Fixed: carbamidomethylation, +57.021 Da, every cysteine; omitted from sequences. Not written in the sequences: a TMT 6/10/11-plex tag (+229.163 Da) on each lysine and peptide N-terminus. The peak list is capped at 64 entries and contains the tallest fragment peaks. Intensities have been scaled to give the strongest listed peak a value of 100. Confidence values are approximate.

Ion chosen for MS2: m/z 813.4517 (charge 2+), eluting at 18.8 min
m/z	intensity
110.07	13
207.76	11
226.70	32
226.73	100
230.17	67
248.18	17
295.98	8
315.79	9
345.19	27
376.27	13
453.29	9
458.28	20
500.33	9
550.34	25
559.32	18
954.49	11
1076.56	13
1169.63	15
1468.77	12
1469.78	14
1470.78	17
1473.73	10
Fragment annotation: y_1 +K 376.27, y_3 +SS 550.34, y_7 954.49, b_1 +D 345.19, b_2 +I 458.28, b_3 +T 559.32, b_8 1076.56, intact tag 230.17
Candidate sequences:
  DITLTTSDSSK, 99%
Theoretical neutral mass: 1624.8925 Da; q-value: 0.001; Measured neutral mass: 1624.889 Da; Order not shown by the fragments: T5-D8

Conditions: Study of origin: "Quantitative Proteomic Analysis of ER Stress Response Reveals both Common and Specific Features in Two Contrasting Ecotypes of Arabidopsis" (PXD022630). Organism of origin: Arabidopsis thaliana. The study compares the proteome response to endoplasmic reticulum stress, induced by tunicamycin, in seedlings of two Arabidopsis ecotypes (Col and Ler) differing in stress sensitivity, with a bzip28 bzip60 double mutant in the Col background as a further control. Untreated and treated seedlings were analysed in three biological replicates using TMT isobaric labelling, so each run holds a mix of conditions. The sample: material: whole seedlings. The peptides result from digestion with trypsin. Spectra from Q Exactive, fragmentation method HCD.